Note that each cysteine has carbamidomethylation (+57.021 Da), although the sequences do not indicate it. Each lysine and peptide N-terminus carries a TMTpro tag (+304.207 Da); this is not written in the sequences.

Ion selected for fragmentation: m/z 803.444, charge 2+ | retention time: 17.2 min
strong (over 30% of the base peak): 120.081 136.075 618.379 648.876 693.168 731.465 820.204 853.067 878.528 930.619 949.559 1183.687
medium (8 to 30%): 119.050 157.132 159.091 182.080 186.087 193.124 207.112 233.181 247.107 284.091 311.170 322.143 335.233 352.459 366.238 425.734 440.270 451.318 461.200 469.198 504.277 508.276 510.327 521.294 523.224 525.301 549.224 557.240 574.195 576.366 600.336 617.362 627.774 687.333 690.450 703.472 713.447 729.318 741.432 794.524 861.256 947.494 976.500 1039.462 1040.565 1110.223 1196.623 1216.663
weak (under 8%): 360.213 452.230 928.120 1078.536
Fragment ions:
ion	m/z
y1+ +Y	182.080
b3+ +ALE	618.379
b4+ +I	731.465
b5+ +F	878.528
b6+ +A	949.559
b8+ +YA	1183.687
b4-H2O+	713.447
immonium F	120.081
immonium Y	136.075
ID: ALEIFAYALQY (0.98)
Molecular formula: C72[13C]7H117N13[15N]2O20; Theoretical neutral mass: 1604.8775 Da; Share of listed intensity explained: 30%; Cleavages seen: 6 of 10; Source protein: Heat shock 70 kDa protein 12A (HSPA12A, O43301); Protein's organism: Homo sapiens; Peptide ends: one end was not made by the enzyme

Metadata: Taxonomy: Homo sapiens. Sample conditions: run type: fraction series; material: spinal cord tissue; extract: high-pH reversed-phase peptide fraction; fraction: 23. The proteins underwent trypsin digestion. For these measurements the instrument was Orbitrap Astral and fragmentation was done by HCD.